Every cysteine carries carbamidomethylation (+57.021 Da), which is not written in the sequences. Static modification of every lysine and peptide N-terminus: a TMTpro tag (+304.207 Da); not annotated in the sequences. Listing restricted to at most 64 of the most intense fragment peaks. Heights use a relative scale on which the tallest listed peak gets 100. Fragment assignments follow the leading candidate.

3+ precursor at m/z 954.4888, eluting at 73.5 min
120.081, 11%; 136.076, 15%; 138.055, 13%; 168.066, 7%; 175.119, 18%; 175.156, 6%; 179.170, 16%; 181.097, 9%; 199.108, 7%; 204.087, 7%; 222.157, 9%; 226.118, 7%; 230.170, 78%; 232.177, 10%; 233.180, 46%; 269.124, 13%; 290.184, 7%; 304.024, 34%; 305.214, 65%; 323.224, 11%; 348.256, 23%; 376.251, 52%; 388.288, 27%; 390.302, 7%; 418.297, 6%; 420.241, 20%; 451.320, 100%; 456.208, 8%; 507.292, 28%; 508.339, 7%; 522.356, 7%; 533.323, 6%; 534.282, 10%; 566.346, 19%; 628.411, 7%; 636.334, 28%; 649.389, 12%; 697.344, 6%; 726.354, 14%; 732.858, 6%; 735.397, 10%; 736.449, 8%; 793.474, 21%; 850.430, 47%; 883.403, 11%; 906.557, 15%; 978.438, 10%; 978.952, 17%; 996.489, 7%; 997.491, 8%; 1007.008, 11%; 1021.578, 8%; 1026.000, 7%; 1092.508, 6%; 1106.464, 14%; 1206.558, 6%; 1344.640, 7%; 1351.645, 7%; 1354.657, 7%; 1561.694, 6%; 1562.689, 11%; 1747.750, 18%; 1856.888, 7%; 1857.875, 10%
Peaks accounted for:
y1 +K	451.320
y2 +D	566.346
y4 +GL	736.449
y5 +G	793.474
y6 +I	906.557
y7 +D	1021.578
b1 +A	376.251
b2 +M	507.292
b3 +E	636.334
b4 +V	735.397
b5 +D	850.430
a1	348.256
PTEQ internal	456.208
Y immonium	136.076
tag ion	305.214
Best candidate: AMEVDERPTEQYSDIGGLDK
Confidence in the match: 0.99
Elemental formula: C110[13C]14H199N27[15N]4O43S | Protein: 26S proteasome regulatory subunit 6A (Psmc3, Q63569) | Taxon: Rattus norvegicus | Order not shown by the fragments: E6-S13, G17-L18

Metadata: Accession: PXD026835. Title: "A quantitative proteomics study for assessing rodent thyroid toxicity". Taxon: Rattus norvegicus. Conditions of this sample: strain: Wistar (RjHan:WI), male; material: liver; fraction: 2. For digestion, trypsin was used. How were the spectra acquired? On Q Exactive HF, using HCD.